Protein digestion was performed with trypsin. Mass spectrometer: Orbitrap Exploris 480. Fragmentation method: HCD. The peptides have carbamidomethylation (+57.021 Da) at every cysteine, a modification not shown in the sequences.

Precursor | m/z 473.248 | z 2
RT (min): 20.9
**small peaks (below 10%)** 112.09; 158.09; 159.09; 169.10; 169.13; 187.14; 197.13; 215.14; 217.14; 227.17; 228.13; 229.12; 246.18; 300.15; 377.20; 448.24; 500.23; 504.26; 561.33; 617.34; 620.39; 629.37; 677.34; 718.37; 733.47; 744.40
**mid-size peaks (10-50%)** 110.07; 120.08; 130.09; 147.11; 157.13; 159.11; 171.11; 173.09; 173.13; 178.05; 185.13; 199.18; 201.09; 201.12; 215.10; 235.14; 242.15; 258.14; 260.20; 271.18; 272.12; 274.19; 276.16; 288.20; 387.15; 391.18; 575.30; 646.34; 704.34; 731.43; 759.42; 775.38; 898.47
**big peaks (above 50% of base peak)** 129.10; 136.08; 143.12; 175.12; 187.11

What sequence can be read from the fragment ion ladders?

The neutral mass calculated from the precursor m/z 473.248 and charge 2+ is 944.481 Da.

y ions, from the C-terminus, starting at water plus a proton (19.018):
y1 147.11: +128.09 = K
y2 276.16: +129.05 = E
y3 391.18: +115.02 = D
y4 504.26: +113.08 = L/I
y5 575.30: +71.04 = A
y6 704.34: +129.04 = E
y7 775.38: +71.04 = A
Remaining mass between the last y ion and MH+: 170.11 = a gap consistent with A + V, or G + L/I

The b ions, taken from the N-terminus, build up from a proton (1.007):
b2 171.11: +170.10 = a gap consistent with A + V, or G + L/I
b3 242.15: +71.04 = A

What the steps support is {170.10}AEALDEK; they leave the rest open. I and L are not distinguished.

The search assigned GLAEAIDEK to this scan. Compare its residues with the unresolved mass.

- GL: calculated 170.106, observed 170.10
Whole peptide: calculated 944.481 Da, measured 944.481.

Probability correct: 0.99
Interpreted peaks:
129.10,y1-H2O
130.09,y1-NH3
143.12,a2
147.11,y1
171.11,b2
242.15,b3
258.14,y2-H2O
272.12,AEA internal
276.16,y2
300.15,AID internal
391.18,y3
504.26,y4
575.30,y5
704.34,y6
775.38,y7